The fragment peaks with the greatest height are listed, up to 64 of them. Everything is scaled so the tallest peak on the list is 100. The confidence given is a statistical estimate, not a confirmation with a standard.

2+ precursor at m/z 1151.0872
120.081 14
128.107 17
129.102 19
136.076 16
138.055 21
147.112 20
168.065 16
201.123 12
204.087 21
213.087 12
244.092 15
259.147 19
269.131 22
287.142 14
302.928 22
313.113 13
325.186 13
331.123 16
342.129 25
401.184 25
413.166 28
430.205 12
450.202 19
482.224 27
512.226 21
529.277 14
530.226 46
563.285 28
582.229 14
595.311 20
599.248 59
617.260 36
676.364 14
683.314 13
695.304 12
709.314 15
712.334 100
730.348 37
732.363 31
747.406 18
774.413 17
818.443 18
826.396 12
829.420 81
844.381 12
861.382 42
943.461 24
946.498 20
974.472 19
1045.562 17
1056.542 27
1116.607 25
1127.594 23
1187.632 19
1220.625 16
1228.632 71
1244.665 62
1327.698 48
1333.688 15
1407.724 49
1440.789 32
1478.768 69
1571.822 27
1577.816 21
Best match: (+26.02)-LM(+15.99)NESLMLVTALNPHIGYDK
Chance of being right: 0.90
Calculated monoisotopic mass: 2300.1545 Da; Cleavages seen: 16 of 19; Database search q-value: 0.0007; Species: Homo sapiens; Order not shown by the fragments: L1-M2, G17-D19
Marked peaks: [(129.102, "y1-H2O"), (136.076, "immonium Y"), (147.112, "y1"), (201.123, "SL internal"), (244.092, "NE internal"), (259.147, "a2"), (269.131, "b2-H2O"), (287.142, "b2"), (313.113, "NES-H2O internal"), (325.186, "LNP internal"), (331.123, "NES internal"), (401.184, "b3"), (482.224, "y4"), (530.226, "b4"), (595.311, "y5"), (599.248, "b5-H2O"), (617.260, "b5"), (683.314, "PHIGYD internal"), (712.334, "b6-H2O"), (730.348, "b6"), (732.363, "y6"), (829.420, "y7"), (861.382, "b7"), (943.461, "y8"), (974.472, "b8"), (1056.542, "y9"), (1127.594, "y10"), (1228.632, "y11"), (1327.698, "y12"), (1440.789, "y13"), (1571.822, "y14")]

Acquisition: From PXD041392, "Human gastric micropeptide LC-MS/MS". The sample was sourced from Homo sapiens. Conditions of this sample: extract: 3-10 kDa ultrafiltration fraction. Digest: trypsin. Fragment spectra were generated by HCD and measured on Orbitrap Fusion Lumos.